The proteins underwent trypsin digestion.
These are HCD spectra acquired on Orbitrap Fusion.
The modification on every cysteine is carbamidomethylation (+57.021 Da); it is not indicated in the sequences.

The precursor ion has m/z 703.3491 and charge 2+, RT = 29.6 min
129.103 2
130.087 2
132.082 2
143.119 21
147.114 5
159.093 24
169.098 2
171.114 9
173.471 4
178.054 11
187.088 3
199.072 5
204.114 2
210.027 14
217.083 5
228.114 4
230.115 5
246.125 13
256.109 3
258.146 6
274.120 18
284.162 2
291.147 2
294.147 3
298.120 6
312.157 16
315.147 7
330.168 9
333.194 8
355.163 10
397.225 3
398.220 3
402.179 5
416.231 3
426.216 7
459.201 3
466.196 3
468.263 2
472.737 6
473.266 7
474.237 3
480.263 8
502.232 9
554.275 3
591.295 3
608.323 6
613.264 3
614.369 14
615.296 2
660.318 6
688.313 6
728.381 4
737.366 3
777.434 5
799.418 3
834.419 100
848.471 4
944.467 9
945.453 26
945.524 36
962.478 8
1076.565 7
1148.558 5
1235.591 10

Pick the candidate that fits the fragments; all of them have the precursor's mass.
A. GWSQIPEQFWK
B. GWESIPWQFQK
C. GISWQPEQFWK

Candidate C: GISWQPEQFWK.

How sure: confident
Assignments: y1-18 = 129.103, y1-17 = 130.087, a2 = 143.119, y1 = 147.114, W immonium = 159.093, b2 = 171.114, internal SW-28 = 246.125, internal SW-18 = 256.109, b3 = 258.146, internal SW = 274.120, internal WQ = 315.147, y2 = 333.194, internal QPE = 355.163, internal SWQ = 402.179, b4-18 = 426.216, y7-18^2 = 472.737, y3 = 480.263, internal PEQF = 502.232, b5-18 = 554.275, y4-17 = 591.295, y4 = 608.323, internal PEQFW = 688.313, y5 = 737.366, y6 = 834.419, y7-18 = 944.467, y7-17 = 945.453, y7 = 962.478, y8 = 1148.558, y9 = 1235.591